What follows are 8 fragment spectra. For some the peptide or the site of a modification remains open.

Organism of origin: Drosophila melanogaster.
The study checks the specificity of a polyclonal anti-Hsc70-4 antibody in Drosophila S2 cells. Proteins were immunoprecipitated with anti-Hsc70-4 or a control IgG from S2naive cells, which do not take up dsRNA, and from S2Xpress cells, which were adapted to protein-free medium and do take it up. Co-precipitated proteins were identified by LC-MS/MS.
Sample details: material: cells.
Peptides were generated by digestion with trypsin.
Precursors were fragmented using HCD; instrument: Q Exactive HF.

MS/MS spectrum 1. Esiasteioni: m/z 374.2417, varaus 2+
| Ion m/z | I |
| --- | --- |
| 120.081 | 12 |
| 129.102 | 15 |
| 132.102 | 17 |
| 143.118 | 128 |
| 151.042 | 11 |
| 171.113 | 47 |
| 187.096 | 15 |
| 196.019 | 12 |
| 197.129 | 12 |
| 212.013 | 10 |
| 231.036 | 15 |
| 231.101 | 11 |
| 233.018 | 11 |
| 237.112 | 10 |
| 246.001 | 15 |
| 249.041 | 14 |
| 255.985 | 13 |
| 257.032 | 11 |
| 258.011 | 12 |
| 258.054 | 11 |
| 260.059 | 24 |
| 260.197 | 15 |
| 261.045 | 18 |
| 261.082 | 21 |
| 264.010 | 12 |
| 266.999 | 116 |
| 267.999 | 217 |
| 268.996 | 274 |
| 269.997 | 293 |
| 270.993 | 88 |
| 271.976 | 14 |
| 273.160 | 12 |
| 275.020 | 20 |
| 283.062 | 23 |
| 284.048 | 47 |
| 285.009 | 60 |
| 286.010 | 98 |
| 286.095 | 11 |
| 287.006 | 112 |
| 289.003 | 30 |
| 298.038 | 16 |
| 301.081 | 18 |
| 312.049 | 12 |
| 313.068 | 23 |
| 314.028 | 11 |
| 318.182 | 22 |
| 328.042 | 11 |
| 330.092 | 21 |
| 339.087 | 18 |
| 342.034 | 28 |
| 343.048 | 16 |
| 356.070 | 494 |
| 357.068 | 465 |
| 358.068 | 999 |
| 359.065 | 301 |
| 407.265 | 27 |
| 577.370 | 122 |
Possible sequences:
#1 AVAVFLK (prob. 75%)
Ion assignments: y2 +LK = 260.197; y3 +F = 407.265; y5 +AV = 577.370; b2 +AV = 171.113; y1-H2O = 129.102; a2 = 143.118; imm(F) = 120.081

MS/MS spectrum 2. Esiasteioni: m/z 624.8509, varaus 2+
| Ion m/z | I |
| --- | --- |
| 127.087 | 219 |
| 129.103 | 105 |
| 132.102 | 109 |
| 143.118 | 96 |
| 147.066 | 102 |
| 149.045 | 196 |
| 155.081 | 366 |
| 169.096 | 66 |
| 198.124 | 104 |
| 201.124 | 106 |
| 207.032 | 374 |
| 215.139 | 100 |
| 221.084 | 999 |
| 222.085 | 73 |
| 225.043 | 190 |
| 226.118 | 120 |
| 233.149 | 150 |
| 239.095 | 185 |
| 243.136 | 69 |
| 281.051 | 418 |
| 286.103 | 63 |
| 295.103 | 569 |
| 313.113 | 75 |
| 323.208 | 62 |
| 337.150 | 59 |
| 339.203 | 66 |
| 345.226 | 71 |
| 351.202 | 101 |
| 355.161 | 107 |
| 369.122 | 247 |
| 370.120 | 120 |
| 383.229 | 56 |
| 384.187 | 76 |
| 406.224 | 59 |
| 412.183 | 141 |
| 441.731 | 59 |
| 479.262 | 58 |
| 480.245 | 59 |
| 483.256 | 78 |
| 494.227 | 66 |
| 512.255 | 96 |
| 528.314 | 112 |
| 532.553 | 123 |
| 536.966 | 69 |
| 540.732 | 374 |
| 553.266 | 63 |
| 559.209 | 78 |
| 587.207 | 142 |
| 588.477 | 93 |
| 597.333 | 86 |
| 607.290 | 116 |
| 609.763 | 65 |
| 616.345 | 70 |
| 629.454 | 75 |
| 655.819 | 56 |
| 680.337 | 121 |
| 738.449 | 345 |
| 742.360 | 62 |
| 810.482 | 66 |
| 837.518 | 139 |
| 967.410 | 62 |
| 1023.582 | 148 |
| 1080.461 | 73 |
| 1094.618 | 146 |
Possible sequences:
#1 GPAGEVIPGPVGAK (prob. 90%)
Precursor error: -0.1 ppm
Ion assignments: y6 = 528.314; y8 +IP = 738.449; y9 +V = 837.518; y11 +GE = 1023.582; y12 +A = 1094.618; b2 +GP = 155.081; b3 +A = 226.118; b5 +GE = 412.183; y1-H2O = 129.103; y2-NH3 = 201.124; a2 = 127.087; a3 = 198.124; a5 = 384.187; int. PGPV = 351.202; int. PAGE = 355.161; int. PGPVGA = 479.262

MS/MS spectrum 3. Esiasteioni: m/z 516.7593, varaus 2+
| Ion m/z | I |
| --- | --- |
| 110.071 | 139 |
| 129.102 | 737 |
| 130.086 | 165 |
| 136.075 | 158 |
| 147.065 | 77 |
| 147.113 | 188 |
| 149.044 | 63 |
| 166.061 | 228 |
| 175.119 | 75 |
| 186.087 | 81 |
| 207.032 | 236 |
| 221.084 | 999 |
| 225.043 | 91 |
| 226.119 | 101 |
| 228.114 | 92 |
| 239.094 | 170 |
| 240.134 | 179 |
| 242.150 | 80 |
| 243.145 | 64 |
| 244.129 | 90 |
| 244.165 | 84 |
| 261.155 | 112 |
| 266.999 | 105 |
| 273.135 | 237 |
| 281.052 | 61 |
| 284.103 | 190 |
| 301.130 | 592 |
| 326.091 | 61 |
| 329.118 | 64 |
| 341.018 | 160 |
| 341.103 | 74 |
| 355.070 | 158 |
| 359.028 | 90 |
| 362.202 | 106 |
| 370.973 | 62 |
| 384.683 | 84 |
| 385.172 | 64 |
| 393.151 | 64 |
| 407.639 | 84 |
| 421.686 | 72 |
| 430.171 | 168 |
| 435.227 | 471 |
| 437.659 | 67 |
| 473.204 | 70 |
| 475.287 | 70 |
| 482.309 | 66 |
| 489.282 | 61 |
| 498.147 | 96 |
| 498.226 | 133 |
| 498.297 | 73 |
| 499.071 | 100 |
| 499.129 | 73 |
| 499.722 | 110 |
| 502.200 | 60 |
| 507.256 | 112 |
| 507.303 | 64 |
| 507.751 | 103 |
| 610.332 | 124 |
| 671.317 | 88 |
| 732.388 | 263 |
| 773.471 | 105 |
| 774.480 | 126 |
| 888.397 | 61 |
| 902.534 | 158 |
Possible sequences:
#1 YHEQLTNK (prob. 99%)
Precursor error: +0.4 ppm
Ion assignments: y1 +K = 147.113; y2 +N = 261.155; y3 +T = 362.202; y4 +L = 475.287; y6 +EQ = 732.388; y7^2 +H = 435.227; b2 +YH = 301.130; b3 +E = 430.171; b5 +QL = 671.317; y1-H2O = 129.102; y1-NH3 = 130.086; y2-H2O = 243.145; y2-NH3 = 244.129; a2 = 273.135; parent-H2O^2 = 507.751; imm(H) = 110.071; imm(Y) = 136.075

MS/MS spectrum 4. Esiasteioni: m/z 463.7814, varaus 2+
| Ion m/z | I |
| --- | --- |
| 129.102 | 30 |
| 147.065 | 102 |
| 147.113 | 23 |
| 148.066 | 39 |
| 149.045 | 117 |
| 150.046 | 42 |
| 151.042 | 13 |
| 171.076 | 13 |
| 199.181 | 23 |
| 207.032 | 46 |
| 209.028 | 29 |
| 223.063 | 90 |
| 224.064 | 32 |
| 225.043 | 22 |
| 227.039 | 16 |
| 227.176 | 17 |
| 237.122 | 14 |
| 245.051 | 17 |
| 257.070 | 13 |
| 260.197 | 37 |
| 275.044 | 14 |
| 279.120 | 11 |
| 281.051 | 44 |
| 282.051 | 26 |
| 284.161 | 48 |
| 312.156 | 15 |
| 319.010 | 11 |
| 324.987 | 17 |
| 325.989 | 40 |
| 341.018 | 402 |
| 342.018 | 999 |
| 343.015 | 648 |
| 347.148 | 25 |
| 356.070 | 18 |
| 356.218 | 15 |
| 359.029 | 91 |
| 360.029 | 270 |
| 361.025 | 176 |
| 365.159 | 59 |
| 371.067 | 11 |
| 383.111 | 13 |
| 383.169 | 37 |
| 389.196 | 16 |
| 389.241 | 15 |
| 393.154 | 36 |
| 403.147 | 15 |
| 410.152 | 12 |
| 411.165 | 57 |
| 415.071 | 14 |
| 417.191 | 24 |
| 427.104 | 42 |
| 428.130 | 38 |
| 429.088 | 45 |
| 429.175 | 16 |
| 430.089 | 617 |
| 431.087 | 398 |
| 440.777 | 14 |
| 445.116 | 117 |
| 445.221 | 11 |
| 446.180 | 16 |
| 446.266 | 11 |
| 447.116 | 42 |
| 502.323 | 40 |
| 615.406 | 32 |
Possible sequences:
#1 (-17.03)-QSLILEIK (prob. 90%)
Precursor error: -0.2 ppm
Ion assignments: y1 +K = 147.113; y2 +I = 260.197; y3 +E = 389.241; y4 +L = 502.323; y5 +I = 615.406; b3 +(-17.03)-QSL = 312.156; y1-H2O = 129.102; a2 = 171.076; a3 = 284.161

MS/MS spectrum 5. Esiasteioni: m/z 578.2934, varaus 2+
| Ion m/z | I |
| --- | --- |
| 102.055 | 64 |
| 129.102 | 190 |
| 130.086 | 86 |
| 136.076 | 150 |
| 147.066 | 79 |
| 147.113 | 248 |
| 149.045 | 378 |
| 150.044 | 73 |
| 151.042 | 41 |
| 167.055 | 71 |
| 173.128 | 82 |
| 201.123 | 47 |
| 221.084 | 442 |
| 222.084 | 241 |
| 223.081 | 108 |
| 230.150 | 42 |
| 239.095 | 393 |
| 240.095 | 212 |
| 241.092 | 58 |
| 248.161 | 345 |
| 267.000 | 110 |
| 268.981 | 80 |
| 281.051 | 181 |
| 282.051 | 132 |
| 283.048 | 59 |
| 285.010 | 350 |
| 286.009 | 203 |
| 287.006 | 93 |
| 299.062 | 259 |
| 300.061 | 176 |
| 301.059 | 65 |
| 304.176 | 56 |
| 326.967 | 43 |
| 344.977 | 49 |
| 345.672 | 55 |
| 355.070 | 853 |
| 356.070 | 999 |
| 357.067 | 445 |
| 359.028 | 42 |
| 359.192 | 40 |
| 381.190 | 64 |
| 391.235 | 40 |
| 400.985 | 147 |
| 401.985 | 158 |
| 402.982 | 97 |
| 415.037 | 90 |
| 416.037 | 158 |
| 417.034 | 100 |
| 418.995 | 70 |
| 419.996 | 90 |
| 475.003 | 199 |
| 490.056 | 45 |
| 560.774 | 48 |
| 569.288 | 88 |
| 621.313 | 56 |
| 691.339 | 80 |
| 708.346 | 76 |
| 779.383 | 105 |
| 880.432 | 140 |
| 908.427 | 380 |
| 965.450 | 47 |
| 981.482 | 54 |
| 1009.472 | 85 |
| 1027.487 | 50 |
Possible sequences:
#1 RFPGYSAETK (prob. 99%)
Precursor error: +0.2 ppm
Ion assignments: y1 +K = 147.113; y2 +T = 248.161; b2 +RF = 304.176; b5 +PGY = 621.313; b6 +S = 708.346; b7 +A = 779.383; b8 +E = 908.427; b9 +T = 1009.472; y1-H2O = 129.102; y1-NH3 = 130.086; y2-H2O = 230.150; y3-H2O = 359.192; b6-H2O^2 = 345.672; b7-H2O^2 = 381.190; a8 = 880.432; a9 = 981.482; parent-H2O^2 = 569.288; imm(E) = 102.055; imm(Y) = 136.076

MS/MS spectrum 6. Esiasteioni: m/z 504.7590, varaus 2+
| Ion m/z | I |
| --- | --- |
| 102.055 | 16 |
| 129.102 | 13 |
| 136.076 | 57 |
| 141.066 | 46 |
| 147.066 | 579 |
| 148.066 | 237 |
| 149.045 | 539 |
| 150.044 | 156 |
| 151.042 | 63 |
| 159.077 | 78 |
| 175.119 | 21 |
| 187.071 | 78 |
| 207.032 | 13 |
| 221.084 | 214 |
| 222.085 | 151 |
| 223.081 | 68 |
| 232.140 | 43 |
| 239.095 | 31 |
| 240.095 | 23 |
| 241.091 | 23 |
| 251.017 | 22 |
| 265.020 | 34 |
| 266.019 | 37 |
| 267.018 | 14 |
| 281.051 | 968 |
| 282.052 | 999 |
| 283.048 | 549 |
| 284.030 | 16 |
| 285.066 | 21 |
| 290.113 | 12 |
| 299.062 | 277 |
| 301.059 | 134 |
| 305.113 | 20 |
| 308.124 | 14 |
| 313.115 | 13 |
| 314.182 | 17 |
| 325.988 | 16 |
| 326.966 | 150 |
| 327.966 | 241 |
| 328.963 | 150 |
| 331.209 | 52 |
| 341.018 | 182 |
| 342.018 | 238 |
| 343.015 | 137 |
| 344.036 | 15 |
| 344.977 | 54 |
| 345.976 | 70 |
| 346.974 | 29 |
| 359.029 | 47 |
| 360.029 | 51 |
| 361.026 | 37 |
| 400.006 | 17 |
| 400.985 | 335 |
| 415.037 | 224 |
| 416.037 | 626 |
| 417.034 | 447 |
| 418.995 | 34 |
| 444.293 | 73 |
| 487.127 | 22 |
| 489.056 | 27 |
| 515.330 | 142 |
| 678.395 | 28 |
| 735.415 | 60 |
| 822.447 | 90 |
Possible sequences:
#1 GESGYAIVGR (prob. 90%)
Precursor error: -0.2 ppm
Ion assignments: y1 +R = 175.119; y2 +G = 232.140; y3 +V = 331.209; y4 +I = 444.293; y5 +A = 515.330; y6 +Y = 678.395; y7 +G = 735.415; y8 +S = 822.447; b2 +GE = 187.071; y3-NH3 = 314.182; b4-H2O = 313.115; a2 = 159.077; imm(E) = 102.055; imm(Y) = 136.076

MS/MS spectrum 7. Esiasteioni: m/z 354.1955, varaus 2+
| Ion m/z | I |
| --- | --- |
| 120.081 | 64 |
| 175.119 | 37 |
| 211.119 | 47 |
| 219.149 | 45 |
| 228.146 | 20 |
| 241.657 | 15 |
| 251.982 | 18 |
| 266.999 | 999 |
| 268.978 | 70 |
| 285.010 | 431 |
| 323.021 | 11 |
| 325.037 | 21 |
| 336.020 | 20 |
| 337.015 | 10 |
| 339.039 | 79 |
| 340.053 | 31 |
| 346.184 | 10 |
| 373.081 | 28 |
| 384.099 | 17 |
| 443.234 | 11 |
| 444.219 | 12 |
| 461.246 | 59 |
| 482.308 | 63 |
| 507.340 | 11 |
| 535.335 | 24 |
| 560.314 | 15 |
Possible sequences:
#1 FVGATGR (prob. 90%)
Precursor error: +0.3 ppm
Ion assignments: y1 +R = 175.119; y5 = 461.246; y6 +V = 560.314; y5-H2O = 443.234; y5-NH3 = 444.219; a2 = 219.149; imm(F) = 120.081

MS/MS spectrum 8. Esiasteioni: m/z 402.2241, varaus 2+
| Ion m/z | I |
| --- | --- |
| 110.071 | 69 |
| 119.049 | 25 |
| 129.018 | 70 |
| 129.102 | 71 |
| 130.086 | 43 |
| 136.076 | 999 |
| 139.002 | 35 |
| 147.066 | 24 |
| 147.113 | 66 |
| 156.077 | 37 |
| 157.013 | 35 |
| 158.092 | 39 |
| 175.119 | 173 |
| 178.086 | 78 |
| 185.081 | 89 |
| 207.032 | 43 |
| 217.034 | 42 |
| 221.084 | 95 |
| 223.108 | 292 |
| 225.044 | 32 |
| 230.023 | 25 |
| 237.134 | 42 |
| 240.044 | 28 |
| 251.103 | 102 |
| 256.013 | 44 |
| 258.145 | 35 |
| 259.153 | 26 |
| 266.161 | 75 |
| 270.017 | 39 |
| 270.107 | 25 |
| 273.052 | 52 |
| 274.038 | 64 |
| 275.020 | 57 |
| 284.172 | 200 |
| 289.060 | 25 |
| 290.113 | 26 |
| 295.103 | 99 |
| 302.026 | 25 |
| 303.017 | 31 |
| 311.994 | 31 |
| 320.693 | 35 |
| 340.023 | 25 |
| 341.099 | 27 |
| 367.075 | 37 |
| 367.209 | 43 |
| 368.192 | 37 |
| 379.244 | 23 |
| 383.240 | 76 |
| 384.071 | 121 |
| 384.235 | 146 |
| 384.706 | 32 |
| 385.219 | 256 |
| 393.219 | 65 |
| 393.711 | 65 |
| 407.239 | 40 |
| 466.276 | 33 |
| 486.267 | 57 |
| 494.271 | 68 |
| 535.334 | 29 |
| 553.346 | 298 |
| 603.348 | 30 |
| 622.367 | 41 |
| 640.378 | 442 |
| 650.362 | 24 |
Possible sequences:
#1 YSGIVHK (prob. 98%)
Precursor error: -0.1 ppm
Ion assignments: y1 +K = 147.113; y2 +H = 284.172; y3 +V = 383.240; y5 +GI = 553.346; y6 +S = 640.378; y6^2 = 320.693; b2 +YS = 251.103; y1-H2O = 129.102; y1-NH3 = 130.086; y2-H2O = 266.161; y6-H2O = 622.367; b3-H2O = 290.113; a2 = 223.108; parent-H2O^2 = 393.219; parent-NH3^2 = 393.711; int. VH = 237.134; int. SGI = 258.145; int. GIVH = 407.239; imm(H) = 110.071; imm(Y) = 136.076